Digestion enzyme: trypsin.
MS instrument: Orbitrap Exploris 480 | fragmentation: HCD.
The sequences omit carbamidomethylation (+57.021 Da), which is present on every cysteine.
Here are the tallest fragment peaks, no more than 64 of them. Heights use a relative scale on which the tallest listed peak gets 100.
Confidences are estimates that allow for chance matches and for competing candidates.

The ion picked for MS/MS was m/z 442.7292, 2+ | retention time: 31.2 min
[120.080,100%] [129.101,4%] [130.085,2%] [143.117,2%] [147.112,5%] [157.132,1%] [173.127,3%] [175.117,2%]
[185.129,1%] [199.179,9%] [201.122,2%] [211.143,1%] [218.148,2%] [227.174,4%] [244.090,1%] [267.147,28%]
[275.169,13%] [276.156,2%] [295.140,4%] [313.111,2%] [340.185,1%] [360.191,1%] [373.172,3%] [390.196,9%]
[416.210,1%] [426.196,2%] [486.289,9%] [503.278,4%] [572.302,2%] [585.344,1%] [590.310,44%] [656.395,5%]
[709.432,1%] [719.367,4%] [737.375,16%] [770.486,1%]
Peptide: FFSIDGAK
Posterior probability: 99%
Modifications: none
Chemical formula: C42H61N9O12
Precursor mass error: -0.1 ppm
Share of listed intensity explained: 83%
Order taken from the database: none
Peak assignments:
[120.080,100%][F immonium] [129.101,4%][y1-H2O] [130.085,2%][y1-NH3] [143.117,2%][?] [147.112,5%][y1] [157.132,1%][?] [173.127,3%][?] [175.117,2%][?]
[185.129,1%][?] [199.179,9%][?] [201.122,2%][y2-NH3] [211.143,1%][?] [218.148,2%][y2] [227.174,4%][?] [244.090,1%][DGA internal] [267.147,28%][a2]
[275.169,13%][y3] [276.156,2%][?] [295.140,4%][b2] [313.111,2%][?] [340.185,1%][?] [360.191,1%][?] [373.172,3%][y4-NH3] [390.196,9%][y4]
[416.210,1%][?] [426.196,2%][?] [486.289,9%][?] [503.278,4%][y5] [572.302,2%][y6-H2O] [585.344,1%][?] [590.310,44%][y6] [656.395,5%][?]
[709.432,1%][?] [719.367,4%][y7-H2O] [737.375,16%][y7] [770.486,1%][?]